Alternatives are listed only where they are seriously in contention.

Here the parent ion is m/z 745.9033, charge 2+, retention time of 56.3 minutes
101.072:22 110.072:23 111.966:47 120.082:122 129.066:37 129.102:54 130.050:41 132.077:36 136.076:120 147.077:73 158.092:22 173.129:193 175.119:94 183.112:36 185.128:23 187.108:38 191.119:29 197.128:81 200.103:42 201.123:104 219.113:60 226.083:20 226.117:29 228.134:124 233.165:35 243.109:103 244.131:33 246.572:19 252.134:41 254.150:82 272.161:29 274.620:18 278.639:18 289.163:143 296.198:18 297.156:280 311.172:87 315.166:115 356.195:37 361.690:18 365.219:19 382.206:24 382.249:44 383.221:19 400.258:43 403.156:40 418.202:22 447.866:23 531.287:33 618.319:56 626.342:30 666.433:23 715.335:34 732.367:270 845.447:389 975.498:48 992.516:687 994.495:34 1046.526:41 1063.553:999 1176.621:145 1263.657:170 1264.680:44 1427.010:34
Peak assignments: y1 +R at 175.119, y2 +N at 289.163, y3 +E at 418.202, y4 +I at 531.287, y5 +S at 618.319, y6 +N at 732.367, y7 +I at 845.447, y8 +F at 992.516, y9 +A at 1063.553, y10 +I at 1176.621, y11 +S at 1263.657, b2 +AG at 129.066, b3 +V at 228.134, b4 +S at 315.166, y1-NH3 at 158.092, y6-NH3 at 715.335, y8-NH3 at 975.498, y9-NH3 at 1046.526, b4-H2O at 297.156, a2 at 101.072, int SI-CO at 173.129, int SI-H2O at 183.112, int IA at 185.128, int VS at 187.108, int AF-CO at 191.119, int SI at 201.123, int AF at 219.113, int GVS-H2O at 226.117, int GVS at 244.131, int SIA-H2O at 254.150, int SIA at 272.161, immonium F at 120.082
Assignment: AGVSIAFINSIENR (confident, 99%)
Mods: none | Formula: C65H107N19O21 | Precursor mass error: +2.1 ppm | Matched intensity: 78% | Cleavages seen: 12 of 13 | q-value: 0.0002

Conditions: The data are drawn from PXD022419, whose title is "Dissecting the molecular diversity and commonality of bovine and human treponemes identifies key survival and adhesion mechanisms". Digestion was done with trypsin. Mass spectrometer: Q Exactive.